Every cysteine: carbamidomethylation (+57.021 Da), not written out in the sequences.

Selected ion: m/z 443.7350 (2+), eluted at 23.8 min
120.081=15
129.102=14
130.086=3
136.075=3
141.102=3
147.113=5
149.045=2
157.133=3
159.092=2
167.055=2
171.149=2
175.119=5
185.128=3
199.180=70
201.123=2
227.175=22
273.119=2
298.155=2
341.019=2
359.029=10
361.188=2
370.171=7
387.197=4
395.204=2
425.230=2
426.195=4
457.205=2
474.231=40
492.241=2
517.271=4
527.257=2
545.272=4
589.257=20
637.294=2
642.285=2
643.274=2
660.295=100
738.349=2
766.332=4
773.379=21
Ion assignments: 387.197 [y3 +PRD]; 474.231 [y4 +S]; 589.257 [y5 +D]; 660.295 [y6 +A]; 773.379 [y7 +L]; 227.175 [b2 +LL]; 273.119 [y2-NH3]; 370.171 [y3-NH3]; 457.205 [y4-NH3]; 642.285 [y6-H2O]; 643.274 [y6-NH3]; 199.180 [a2]; 157.133 [int LA-CO]; 185.128 [int LA]
ID: LLADSPRD
Probability correct: 0.99
Other possibilities: none
Formula: C37H63N11O14 | Monoisotopic mass: 885.4556 Da | Mass error: -0.2 ppm | Peptide ends: one end was not made by the enzyme | Residues the ladder does not order: P6-D8

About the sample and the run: Derived from Dicentrarchus labrax. Enzyme used for proteolysis: trypsin. Mass spectrometer used: Orbitrap Exploris 480.